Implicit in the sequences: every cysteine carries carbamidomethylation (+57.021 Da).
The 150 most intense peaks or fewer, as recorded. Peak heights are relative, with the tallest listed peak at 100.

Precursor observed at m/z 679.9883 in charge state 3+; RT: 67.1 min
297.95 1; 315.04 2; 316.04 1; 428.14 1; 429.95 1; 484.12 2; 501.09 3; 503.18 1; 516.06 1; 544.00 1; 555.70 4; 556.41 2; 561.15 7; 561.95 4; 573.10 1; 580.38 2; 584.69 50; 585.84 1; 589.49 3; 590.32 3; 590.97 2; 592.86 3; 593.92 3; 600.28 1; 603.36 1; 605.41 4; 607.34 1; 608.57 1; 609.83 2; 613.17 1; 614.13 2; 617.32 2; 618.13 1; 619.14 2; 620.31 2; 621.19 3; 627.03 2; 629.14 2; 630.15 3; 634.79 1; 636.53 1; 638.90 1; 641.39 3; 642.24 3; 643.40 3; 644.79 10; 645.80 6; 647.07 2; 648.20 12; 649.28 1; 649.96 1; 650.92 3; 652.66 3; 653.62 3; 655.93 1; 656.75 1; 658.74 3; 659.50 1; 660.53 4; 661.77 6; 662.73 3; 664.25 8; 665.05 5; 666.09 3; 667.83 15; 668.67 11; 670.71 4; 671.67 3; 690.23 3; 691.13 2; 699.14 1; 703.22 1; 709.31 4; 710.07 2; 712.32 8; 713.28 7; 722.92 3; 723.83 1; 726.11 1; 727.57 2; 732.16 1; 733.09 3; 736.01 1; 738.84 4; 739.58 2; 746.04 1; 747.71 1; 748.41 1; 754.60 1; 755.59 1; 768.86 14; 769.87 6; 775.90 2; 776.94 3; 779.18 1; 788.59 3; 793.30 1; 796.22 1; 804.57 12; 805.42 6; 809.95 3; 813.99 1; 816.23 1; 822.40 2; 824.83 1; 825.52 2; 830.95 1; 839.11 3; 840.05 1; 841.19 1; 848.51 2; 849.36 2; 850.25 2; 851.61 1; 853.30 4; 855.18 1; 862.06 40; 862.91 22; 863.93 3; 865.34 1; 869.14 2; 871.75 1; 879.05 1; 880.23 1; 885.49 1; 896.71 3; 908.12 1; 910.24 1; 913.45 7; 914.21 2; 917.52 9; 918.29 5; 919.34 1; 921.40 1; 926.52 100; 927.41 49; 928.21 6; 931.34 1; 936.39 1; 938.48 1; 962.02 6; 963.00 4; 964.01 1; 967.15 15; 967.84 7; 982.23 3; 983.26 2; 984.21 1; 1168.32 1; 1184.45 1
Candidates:
#1 NAEN(+0.98)AIEALKEYEPEMGK as its M+1 isotope - 0.90
PTMs: deamidation on N4 | Calculated monoisotopic mass: 2035.9408 Da
Identified fragments:
* 561.15 = y5
* 690.23 = y6
* 648.20 = y11^2+
* 712.32 = y12^2+
* 768.86 = y13^2+
* 804.57 = y14^2+
* 862.06 = y15^2+
* 926.52 = y16^2+
* 962.02 = y17^2+
* 315.04 = b3
* 501.09 = b5
* 917.52 = b16^2+ or y16-H2O^2+

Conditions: The protease used was trypsin. Fragmentation was carried out by CID. Fragment m/z values are accurate only to about 0.5.